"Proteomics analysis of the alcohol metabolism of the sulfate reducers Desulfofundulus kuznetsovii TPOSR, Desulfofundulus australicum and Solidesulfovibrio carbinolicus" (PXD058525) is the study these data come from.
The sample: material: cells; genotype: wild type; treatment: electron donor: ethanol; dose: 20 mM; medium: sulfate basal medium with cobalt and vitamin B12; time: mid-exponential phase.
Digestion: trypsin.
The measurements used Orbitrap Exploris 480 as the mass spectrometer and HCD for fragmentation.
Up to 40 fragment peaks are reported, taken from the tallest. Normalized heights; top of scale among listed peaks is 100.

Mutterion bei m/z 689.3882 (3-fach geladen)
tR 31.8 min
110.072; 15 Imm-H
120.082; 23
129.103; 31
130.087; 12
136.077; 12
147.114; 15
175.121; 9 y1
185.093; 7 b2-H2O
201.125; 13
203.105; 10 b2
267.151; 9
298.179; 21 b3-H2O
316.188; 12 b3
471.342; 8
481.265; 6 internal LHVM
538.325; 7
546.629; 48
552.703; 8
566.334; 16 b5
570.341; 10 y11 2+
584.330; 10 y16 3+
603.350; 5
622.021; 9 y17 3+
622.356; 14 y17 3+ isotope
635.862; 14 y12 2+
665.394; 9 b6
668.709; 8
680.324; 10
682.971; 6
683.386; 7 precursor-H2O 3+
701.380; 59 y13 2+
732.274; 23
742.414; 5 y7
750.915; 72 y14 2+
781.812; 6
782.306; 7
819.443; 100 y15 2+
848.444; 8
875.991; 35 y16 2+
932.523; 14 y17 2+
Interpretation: TTLLHVMMGLARPQSGVVR [99%]
Mods: none; Theoretical neutral mass: 2065.1289 Da; Mass error: +6.7 ppm; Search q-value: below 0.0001; Observed mass: 2065.143 Da